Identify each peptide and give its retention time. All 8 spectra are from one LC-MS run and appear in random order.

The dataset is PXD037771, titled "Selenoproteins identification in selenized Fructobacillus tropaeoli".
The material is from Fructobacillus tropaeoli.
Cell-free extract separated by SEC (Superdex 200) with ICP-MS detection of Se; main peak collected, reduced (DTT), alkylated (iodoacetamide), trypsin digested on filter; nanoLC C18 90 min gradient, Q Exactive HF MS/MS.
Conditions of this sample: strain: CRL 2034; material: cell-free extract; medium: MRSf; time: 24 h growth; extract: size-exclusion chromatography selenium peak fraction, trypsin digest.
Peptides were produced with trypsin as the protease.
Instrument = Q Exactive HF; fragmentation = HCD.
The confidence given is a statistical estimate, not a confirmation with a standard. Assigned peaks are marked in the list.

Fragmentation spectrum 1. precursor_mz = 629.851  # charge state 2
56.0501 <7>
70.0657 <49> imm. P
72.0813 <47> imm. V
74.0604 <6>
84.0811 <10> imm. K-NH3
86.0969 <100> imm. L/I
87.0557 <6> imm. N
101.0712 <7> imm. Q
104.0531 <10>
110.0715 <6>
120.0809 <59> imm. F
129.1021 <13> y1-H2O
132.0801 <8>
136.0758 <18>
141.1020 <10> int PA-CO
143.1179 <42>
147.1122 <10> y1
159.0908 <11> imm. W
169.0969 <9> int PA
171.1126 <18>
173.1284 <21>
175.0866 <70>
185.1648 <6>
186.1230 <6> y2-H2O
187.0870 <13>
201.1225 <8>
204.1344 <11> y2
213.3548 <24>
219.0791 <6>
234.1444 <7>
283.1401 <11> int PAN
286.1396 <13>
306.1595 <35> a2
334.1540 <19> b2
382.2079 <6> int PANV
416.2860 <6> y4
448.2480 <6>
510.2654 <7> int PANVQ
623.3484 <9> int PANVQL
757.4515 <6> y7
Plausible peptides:
1) FWPANVQLVGK	confident, 99%
Eluted at 60.5 min

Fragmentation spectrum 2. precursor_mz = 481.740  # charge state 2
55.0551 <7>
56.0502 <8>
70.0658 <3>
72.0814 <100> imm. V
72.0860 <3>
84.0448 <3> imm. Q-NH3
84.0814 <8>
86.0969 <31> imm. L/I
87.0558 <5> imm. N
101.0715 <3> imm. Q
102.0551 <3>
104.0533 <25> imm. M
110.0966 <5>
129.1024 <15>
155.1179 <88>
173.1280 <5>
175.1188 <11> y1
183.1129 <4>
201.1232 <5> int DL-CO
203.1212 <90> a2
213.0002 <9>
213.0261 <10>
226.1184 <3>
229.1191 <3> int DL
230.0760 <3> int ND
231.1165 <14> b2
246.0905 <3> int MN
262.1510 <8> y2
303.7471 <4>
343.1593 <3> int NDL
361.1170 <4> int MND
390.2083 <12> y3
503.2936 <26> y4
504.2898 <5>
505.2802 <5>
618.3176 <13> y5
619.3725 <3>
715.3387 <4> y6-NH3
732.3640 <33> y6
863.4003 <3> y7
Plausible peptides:
1) VMNDLQSR	confident, 99%
Eluted at 33.5 min

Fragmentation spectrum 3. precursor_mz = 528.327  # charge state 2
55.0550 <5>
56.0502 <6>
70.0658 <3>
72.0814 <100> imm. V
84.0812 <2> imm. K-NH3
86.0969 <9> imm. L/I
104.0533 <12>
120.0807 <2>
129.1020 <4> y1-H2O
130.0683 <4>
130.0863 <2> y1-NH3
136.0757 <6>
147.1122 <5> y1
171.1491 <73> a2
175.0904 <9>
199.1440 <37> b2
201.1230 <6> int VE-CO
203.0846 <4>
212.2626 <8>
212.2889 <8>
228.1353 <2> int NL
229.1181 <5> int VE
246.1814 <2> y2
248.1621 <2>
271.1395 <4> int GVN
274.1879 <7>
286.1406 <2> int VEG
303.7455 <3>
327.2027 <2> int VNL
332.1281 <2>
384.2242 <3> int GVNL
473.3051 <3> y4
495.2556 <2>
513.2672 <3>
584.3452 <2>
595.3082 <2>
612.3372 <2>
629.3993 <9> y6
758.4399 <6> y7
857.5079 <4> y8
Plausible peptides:
1) VVVEGVNLVK	confident, 99%
Eluted at 50.8 min

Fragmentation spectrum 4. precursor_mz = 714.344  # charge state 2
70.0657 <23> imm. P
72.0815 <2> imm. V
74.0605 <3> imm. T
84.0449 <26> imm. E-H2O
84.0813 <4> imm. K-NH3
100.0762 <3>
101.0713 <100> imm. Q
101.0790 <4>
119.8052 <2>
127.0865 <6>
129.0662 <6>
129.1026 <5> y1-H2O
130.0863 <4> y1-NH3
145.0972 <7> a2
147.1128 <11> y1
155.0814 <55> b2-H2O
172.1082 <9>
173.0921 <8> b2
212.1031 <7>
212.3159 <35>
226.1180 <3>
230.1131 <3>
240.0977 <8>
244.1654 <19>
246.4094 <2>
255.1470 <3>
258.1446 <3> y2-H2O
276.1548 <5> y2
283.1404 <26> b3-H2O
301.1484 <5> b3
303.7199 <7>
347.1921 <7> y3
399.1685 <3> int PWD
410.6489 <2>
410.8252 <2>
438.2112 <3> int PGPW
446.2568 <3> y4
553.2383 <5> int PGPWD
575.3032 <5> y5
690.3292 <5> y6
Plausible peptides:
1) ATQPGPWDEVAEK	confident, 99%
Eluted at 48.2 min

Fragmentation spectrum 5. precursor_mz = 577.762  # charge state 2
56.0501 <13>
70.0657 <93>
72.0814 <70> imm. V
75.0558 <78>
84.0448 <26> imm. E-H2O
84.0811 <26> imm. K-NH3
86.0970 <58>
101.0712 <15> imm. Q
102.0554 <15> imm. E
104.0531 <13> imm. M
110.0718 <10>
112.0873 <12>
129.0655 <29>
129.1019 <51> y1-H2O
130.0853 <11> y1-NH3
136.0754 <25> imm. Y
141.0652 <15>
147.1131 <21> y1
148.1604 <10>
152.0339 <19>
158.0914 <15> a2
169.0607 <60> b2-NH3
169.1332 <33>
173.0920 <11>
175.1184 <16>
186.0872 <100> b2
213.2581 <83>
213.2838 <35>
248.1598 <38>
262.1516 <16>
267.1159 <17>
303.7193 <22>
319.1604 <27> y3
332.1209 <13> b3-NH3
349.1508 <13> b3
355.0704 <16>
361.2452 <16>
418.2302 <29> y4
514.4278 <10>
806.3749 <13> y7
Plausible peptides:
1) GQYMQEVGDK	confident, 99%
Eluted at 36.1 min

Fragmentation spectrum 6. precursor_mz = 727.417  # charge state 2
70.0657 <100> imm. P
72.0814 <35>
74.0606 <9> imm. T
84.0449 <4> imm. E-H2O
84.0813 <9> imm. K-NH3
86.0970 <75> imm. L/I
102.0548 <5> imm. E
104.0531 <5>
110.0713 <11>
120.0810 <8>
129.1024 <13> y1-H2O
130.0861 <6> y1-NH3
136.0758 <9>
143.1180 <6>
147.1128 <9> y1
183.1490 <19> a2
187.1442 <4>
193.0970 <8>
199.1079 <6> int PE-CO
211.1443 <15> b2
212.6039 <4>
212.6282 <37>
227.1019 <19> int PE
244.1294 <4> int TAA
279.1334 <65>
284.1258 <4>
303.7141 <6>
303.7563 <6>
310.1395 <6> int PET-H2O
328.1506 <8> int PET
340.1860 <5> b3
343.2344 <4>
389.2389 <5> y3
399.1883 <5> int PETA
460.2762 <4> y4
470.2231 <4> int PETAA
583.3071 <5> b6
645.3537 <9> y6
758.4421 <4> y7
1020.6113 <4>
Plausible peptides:
1) LPETAALLGQALEK	confident, 99%
Eluted at 62.7 min

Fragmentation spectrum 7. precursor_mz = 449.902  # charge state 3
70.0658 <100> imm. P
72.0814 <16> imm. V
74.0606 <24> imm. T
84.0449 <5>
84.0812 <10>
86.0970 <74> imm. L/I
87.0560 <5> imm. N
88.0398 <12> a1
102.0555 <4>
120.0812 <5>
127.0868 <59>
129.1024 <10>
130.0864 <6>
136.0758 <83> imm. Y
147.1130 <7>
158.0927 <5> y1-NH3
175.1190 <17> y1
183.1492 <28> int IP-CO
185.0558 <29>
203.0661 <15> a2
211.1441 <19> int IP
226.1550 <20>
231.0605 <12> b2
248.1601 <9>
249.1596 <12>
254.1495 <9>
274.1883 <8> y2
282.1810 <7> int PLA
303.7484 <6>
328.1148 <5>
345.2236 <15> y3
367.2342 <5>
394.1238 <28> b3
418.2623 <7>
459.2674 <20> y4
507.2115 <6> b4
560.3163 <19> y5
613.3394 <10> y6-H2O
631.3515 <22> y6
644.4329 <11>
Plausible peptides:
1) DDYIPLATNAVR	confident, 99%
Eluted at 55.8 min

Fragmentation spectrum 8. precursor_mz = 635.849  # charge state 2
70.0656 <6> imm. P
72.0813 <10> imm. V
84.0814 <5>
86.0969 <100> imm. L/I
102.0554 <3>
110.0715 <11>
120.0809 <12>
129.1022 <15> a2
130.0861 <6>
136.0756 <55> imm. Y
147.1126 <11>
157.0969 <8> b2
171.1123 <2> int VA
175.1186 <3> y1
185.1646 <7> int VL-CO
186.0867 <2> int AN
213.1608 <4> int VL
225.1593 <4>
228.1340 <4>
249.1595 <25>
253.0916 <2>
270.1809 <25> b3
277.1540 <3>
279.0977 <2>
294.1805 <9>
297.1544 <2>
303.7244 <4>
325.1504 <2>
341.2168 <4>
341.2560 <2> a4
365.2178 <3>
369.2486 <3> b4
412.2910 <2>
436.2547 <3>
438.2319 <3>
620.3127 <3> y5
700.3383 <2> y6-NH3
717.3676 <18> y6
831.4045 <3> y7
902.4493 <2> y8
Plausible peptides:
1) GVLVANPPYGQR	confident, 99%
Eluted at 47.2 min